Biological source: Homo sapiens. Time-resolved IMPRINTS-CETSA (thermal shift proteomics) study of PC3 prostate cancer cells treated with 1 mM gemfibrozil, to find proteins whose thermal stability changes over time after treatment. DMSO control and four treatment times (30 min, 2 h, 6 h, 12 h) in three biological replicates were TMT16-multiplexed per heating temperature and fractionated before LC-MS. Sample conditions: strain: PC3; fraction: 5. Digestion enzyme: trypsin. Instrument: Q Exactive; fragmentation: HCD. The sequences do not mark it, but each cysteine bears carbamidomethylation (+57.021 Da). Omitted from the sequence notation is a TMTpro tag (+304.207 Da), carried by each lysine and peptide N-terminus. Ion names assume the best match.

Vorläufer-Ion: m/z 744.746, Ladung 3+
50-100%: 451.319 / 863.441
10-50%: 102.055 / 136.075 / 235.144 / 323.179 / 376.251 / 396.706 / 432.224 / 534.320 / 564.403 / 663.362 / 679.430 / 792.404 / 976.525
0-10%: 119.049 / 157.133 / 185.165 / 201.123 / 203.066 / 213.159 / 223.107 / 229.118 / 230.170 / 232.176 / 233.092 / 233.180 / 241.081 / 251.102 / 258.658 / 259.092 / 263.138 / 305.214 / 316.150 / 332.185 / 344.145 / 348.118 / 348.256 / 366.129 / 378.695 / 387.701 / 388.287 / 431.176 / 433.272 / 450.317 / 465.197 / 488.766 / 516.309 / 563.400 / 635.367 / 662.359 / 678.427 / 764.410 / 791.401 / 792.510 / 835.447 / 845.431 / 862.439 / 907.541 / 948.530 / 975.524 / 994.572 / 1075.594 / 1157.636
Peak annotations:
y1 +K 451.319
y2 +L 564.403
y3 +D 679.430
y4 +I 792.510
y5 +D 907.541
y6 +S 994.572
y7 +Y 1157.636
b1 +A 376.251
b2 +G 433.272
b3 +T 534.320
b4 +E 663.362
b5 +E 792.404
b6 +A 863.441
b7 +I 976.525
b8 +V 1075.594
b3-18 516.309
b6-18 845.431
a1 348.256
a4 635.367
a5 764.410
a6 835.447
a7 948.530
internal-IV-28 185.165
internal-DI-28 201.123
internal-SD 203.066
internal-IV 213.159
internal-YS-28 223.107
internal-DI 229.118
internal-YS-18 233.092
internal-VY-28 235.144
internal-EE-18 241.081
internal-YS 251.102
internal-EE 259.092
internal-VY 263.138
internal-SDI 316.150
internal-DID 344.145
internal-YSD-18 348.118
internal-YSD 366.129
internal-TEEA 431.176
internal-VYSD 465.197
immonium E 102.055
immonium Y 136.075
tag ion 305.214
Best match: AGTEEAIVYSDIDLK 99%
Calculated mass: 2231.2182 Da; Matched intensity: 81%; Cleavages seen: 14 of 14; From protein: Omega-amidase NIT2 (NIT2, Q9NQR4); Residues: 235-249; Taxon: Homo sapiens; Observed mass: 2231.216 Da; Residues the ladder does not order: none